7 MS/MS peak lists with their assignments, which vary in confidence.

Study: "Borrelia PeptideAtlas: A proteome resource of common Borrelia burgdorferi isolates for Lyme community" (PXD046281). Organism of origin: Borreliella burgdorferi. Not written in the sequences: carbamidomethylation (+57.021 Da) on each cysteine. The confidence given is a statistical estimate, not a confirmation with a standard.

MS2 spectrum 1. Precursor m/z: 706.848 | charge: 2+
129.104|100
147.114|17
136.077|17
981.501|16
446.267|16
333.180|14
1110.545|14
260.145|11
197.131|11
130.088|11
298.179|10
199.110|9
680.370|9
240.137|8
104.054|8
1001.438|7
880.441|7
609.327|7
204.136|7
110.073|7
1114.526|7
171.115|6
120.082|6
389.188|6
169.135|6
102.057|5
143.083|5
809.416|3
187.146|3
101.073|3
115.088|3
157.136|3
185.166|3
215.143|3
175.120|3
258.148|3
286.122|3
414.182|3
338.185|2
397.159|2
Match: [Acetyl]-MKETAEAYLGEK at M+1
Posterior probability: 0.99
Chemical formula: C61H98N14O22S
Ion assignments:
y1-H2O	129.10
y1	147.11
immonium Y	136.08
y9	981.50
y4	446.27
y3	333.18
y10	1110.55
y1-NH3	130.09
y6	680.37
immonium M	104.05
y8	880.44
y5	609.33
immonium E	102.06
y7	809.42
y2-H2O	258.15
b3-NH3	414.18

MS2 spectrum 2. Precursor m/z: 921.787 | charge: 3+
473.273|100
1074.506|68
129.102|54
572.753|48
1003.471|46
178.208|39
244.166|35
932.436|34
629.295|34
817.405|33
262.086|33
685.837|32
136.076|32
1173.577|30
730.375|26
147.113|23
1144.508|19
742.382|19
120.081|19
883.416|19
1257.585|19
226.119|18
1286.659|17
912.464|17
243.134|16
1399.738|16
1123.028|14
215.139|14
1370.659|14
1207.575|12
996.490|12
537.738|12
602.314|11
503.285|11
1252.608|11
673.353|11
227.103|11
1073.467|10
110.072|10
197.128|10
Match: none found

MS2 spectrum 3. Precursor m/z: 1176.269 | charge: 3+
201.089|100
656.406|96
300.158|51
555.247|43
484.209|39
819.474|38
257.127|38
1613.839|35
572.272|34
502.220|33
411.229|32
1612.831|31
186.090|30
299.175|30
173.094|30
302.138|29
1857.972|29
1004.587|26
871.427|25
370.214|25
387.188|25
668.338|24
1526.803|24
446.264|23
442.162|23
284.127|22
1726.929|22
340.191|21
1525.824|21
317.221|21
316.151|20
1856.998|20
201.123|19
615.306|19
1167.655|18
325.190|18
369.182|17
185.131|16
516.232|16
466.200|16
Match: not identified

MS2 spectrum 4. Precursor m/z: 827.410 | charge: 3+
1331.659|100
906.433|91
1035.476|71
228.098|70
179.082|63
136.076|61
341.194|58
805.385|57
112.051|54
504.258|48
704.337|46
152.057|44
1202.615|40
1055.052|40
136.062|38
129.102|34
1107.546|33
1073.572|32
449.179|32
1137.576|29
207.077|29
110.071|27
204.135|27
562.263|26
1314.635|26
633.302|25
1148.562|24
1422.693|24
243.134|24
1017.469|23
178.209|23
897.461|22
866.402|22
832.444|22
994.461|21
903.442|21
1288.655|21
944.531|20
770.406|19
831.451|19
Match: unknown

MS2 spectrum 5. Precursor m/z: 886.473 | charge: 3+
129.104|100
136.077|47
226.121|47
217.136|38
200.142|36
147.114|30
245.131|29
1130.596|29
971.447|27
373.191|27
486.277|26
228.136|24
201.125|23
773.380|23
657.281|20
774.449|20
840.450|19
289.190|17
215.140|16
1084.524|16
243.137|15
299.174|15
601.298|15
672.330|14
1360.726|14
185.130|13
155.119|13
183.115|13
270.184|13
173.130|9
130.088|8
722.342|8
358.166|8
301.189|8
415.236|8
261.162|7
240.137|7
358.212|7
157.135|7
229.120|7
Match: no peptide assigned

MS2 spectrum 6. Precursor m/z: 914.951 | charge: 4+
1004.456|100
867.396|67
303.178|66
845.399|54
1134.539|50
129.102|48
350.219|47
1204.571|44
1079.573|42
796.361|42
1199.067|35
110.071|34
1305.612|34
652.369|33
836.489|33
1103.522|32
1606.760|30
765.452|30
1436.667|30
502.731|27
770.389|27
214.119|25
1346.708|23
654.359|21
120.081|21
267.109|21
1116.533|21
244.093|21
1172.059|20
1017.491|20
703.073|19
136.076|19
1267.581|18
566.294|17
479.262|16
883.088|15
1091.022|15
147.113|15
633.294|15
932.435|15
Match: [Acetyl]-N[Deamidated]CLAPLAKVLHESFGIEQGLMTTVHAYTNDQR
Posterior probability: 0.75
Runners-up: [Acetyl]-NCLAPLAKVLHESFGIEQGLMTTVHAYTNDQR at M+1 (0.25)
The extra dalton could be deamidation or an isotope peak.
Ion assignments for the first candidate:
y8	1004.46
y7	867.40
y2	303.18
y22³⁺	845.40
y20²⁺	1134.54
internal VLH	350.22
y10	1204.57
y6	796.36
y21²⁺	1199.07
immonium H	110.07
y11	1305.61
y9	1103.52
y14	1606.76
y12	1436.67
y8²⁺	502.73
immonium F	120.08
internal HE	267.11
internal DQ	244.09
y18²⁺	1017.49
immonium Y	136.08
y22²⁺	1267.58
internal VLHE	479.26
y23³⁺	883.09
y19²⁺	1091.02
y5	633.29
y16²⁺	932.44

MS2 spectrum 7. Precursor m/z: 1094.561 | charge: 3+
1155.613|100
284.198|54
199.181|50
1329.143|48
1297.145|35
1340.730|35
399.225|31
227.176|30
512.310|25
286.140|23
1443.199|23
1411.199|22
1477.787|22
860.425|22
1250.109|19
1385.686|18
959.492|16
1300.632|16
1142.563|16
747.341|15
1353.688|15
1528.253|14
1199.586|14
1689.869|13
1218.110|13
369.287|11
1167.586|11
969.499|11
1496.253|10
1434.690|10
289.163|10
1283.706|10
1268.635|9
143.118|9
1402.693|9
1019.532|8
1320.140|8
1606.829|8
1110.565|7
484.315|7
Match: IIGIDLGTTNSCVAIM[Oxidation]EHGKPVVIQNSEGGR
Posterior probability: 0.99
Chemical formula: C138H233N41O47S2
Ion assignments:
y11	1155.61
b3	284.20
a2	199.18
y25²⁺	1329.14
y25-CH4SO²⁺	1297.15
y13	1340.73
internal IGID	399.23
b2	227.18
b5	512.31
internal GID	286.14
y27²⁺	1443.20
y27-CH4SO²⁺	1411.20
y14	1477.79
y8	860.43
y23²⁺	1250.11
y26²⁺	1385.69
y9	959.49
y24²⁺	1300.63
y21²⁺	1142.56
y7	747.34
y26-CH4SO²⁺	1353.69
y29²⁺	1528.25
y22²⁺	1199.59
y16-CH4SO	1689.87
y23-CH4SO²⁺	1218.11
y22-CH4SO²⁺	1167.59
y18²⁺	969.50
y29-CH4SO²⁺	1496.25
y27-NH3²⁺	1434.69
y3	289.16
y12	1283.71
y24-CH4SO²⁺	1268.64
y25-H2O²⁺	1320.14
y15	1606.83
y21-CH4SO²⁺	1110.57
a5	484.32